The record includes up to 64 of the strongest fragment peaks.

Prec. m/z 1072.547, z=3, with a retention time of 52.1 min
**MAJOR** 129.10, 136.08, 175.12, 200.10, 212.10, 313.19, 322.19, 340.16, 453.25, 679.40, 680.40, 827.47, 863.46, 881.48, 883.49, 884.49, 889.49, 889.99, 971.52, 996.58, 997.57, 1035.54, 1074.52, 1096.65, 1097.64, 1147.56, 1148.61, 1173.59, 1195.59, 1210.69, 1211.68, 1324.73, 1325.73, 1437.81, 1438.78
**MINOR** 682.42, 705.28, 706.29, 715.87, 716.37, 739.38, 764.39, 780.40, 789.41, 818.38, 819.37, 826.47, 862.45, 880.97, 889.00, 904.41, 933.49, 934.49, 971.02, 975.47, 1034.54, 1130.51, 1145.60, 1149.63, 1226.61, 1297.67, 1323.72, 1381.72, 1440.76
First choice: AIREGDFDAVVKEFSLGSVDDLLSSVGYAR [fairly high, 90%]
Calculated monoisotopic mass: 3214.6146 Da
Share of listed intensity explained: 15%
Cleavages seen: 8 of 29
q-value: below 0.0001
Source protein: GTP pyrophosphokinase (relA, Q72AB4)
Position in protein: 503-532
Protein's organism: Nitratidesulfovibrio vulgaris
Neutral mass: 3214.619 Da
Ion assignments: imm(Y) (136.08); y1 (175.12); b4-NH3 (453.25); b13++ (715.87); b13++ M+1 (716.37); y7 (739.38); b14-H2O++ (780.40); b14++ (789.41); b8 (904.41); b10 (1074.52); a11 (1145.60); b11 (1173.59); y11 (1195.59)
Another precursor seems to contribute: SDYPNQINNVLGFPFIFR/2 at m/z 1071.05, with y2 (322.19); y5 (679.40); y6 (826.47); y7 (883.49); y11 (1323.72)

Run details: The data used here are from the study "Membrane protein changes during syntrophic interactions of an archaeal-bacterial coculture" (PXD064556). Organisms in this study: Nitratidesulfovibrio vulgaris str. Hildenborough and Methanococcus maripaludis S2. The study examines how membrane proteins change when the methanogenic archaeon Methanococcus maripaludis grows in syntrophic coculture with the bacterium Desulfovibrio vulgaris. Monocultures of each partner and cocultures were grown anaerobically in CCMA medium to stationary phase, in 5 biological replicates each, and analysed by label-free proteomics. Conditions of this sample: material: whole cells; medium: CCMA medium, anaerobic, 37 °C; time: stationary phase. The peptides come from proteins digested with trypsin. Acquisition details: instrument Orbitrap Exploris 480, fragmentation HCD.